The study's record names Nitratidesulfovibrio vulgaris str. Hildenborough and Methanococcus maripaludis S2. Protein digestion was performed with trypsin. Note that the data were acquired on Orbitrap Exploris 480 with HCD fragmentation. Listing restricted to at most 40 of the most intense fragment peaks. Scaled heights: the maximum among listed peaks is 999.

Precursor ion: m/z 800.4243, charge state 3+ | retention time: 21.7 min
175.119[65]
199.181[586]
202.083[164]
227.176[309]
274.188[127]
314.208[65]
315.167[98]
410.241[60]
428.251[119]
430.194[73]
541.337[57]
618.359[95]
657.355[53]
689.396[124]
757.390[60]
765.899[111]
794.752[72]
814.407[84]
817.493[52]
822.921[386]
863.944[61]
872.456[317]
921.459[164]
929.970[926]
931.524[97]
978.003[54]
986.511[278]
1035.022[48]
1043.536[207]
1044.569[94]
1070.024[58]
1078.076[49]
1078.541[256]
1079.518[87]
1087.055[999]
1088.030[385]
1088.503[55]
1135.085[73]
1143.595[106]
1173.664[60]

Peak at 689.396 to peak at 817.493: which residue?
The match is lysine (K): gap 128.097, residue mass 128.095.

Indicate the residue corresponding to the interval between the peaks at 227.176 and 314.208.
The separation is 87.032, consistent with serine (S) at residue mass 87.032.

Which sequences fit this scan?
1) ILSNIDVNNNEELNKASKEVR: 99%

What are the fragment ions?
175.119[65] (y1)
199.181[586] (a2)
202.083[164] (internal-SN)
227.176[309] (b2)
274.188[127] (y2)
314.208[65] (b3)
315.167[98] (internal-LSN)
410.241[60] (b4-H2O)
428.251[119] (b4)
430.194[73] (internal-SNID)
541.337[57] (b5)
618.359[95] (y5)
657.355[53] (n/a)
689.396[124] (y6)
757.390[60] (y13-NH3(2+))
765.899[111] (y13(2+))
794.752[72] (parent-NH3(3+))
814.407[84] (y14-NH3(2+))
817.493[52] (y7)
822.921[386] (y14(2+))
863.944[61] (y15-NH3(2+))
872.456[317] (y15(2+))
921.459[164] (y16-NH3(2+))
929.970[926] (y16(2+))
931.524[97] (n/a)
978.003[54] (y17-NH3(2+))
986.511[278] (y17(2+))
1035.022[48] (y18-NH3(2+))
1043.536[207] (y18(2+))
1044.569[94] (n/a)
1070.024[58] (n/a)
1078.076[49] (n/a)
1078.541[256] (y19-NH3(2+))
1079.518[87] (n/a)
1087.055[999] (y19(2+))
1088.030[385] (n/a)
1088.503[55] (n/a)
1135.085[73] (y20-NH3(2+))
1143.595[106] (y20(2+))
1173.664[60] (y10)